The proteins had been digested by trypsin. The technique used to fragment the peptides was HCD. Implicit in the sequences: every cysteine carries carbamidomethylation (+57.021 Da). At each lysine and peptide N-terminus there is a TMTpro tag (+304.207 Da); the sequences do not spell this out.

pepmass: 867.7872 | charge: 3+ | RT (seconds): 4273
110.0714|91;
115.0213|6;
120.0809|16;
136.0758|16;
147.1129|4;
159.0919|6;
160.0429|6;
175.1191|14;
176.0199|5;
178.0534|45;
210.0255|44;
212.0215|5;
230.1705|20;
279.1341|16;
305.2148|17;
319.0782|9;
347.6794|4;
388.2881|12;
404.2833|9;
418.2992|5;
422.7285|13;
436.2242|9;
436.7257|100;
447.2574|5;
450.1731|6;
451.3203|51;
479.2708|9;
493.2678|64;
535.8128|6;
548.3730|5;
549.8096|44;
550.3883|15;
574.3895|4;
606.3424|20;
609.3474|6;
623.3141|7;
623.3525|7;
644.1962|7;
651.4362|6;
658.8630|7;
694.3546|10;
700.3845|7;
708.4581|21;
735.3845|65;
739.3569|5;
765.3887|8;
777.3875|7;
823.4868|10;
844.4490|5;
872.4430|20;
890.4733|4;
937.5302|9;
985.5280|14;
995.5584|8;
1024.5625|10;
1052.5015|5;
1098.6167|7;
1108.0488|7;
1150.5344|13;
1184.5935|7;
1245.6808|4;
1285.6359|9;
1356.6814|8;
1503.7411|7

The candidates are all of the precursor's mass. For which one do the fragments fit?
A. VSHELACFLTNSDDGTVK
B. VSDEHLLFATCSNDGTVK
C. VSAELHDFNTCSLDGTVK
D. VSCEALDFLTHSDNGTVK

Answer: B

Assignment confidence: very high, 99%
Peaks accounted for: 451.3203 [y1] | 550.3883 [y2] | 651.4362 [y3] | 708.4581 [y4] | 823.4868 [y5] | 937.5302 [y6] | 1024.5625 [y7] | 1184.5935 [y8] | 1285.6359 [y9] | 1356.6814 [y10] | 1503.7411 [y11] | 404.2833 [b1] | 606.3424 [b3] | 735.3845 [b4] | 872.4430 [b5] | 436.7257 [b5++] | 985.5280 [b6] | 493.2678 [b6++] | 1098.6167 [b7] | 549.8096 [b7++] | 1245.6808 [b8] | 658.8630 [b9++] | 700.3845 [b10-H2O++] | 844.4490 [a5] | 110.0714 [immonium H] | 120.0809 [immonium F] | 305.2148 [intact tag]